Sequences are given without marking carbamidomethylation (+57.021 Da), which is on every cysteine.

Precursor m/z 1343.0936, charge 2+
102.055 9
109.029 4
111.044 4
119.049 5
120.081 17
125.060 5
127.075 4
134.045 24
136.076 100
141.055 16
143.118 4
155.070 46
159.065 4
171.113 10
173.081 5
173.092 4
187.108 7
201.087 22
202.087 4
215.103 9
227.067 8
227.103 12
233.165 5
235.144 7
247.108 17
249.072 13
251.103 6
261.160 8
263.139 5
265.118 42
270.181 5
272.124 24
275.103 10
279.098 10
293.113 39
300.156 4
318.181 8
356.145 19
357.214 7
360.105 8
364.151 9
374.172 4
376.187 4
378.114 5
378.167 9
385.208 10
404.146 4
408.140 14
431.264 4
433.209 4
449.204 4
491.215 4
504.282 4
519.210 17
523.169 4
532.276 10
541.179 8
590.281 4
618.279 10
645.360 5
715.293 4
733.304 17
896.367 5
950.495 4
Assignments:
y1 +D	134.045
y2 +D	249.072
y3 +E	378.114
y4 +Y	541.179
b2 +DV	215.103
b3 +G	272.124
b4 +L	385.208
b5 +F	532.276
b6 +L	645.360
b9 +FGT	950.495
y3-H2O	360.105
y4-H2O	523.169
a2	187.108
a4	357.214
a5	504.282
int VGL	270.181
int VAE	300.156
int GLF	318.181
int PEE	356.145
int AEY	364.151
int YVD	378.167
int YED	408.140
int GLFL	431.264
int DYVA	449.204
int PEEY	519.210
int PEEYV	618.279
int PEEYVD	733.304
E immonium	102.055
F immonium	120.081
Y immonium	136.076
Leading candidate: DVGLFLFGTPEEYVDYVAEYEDD
Reliability: strong, 90%
Other possibilities: -
Elemental formula: C124H169N23O44 | Mass error: +1.2 ppm | Measured neutral mass: 2684.173 Da | Specificity: one end was not made by the enzyme | Residues the ladder does not order: D1-V2, F7-T9, P10-E19

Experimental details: Source species: Rattus norvegicus. Scent marks, urine or clitoral gland extracts diluted in 25 mM ammonium bicarbonate, in-solution trypsin digestion; nanoLC C18 (50 cm) 3-40% acetonitrile gradient, Q Exactive or Q Exactive HF, DDA top-10 HCD, label-free quantification. Sample conditions: method: nanoLC-MS/MS, data-dependent acquisition, label-free. Peptides were produced with trypsin as the protease.